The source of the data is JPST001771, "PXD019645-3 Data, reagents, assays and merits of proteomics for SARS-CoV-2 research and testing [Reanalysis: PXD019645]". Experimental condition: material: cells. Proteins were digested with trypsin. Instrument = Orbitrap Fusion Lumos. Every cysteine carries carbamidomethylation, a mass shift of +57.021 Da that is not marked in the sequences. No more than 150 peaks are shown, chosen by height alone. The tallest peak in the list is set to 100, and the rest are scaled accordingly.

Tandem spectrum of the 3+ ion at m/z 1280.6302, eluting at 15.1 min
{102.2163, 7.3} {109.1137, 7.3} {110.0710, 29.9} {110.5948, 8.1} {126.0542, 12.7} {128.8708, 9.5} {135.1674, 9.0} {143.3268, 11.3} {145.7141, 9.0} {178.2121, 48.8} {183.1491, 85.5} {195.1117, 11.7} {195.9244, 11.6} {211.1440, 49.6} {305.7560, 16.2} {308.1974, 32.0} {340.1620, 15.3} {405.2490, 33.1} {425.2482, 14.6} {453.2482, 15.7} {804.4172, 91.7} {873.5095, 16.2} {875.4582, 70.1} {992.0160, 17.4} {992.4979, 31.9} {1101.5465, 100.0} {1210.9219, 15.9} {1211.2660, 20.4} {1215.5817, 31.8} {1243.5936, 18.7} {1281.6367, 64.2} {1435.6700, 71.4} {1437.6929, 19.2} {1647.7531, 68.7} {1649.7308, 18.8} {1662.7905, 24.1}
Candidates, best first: {"LPPPLPQNLLYTVSEHTYEPDGYNPEAPSITSSGR": "good, 90%"}
Chemical formula: C172H259N43O57; Precursor mass error: -0.1 ppm; Explained intensity: 62%; Backbone bonds with an ion: 9 of 34; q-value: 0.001
Fragment assignments: 804.4172 = y8 | 875.4582 = y9 | 1101.5465 = y11 | 1215.5817 = y12 | 1435.6700 = y14 | 1647.7531 = y16 | 211.1440 = b2 | 308.1974 = b3 | 405.2490 = b4 | 183.1491 = a2 | 195.1117 = int. PP | 340.1620 = int. PQN | 110.0710 = immonium H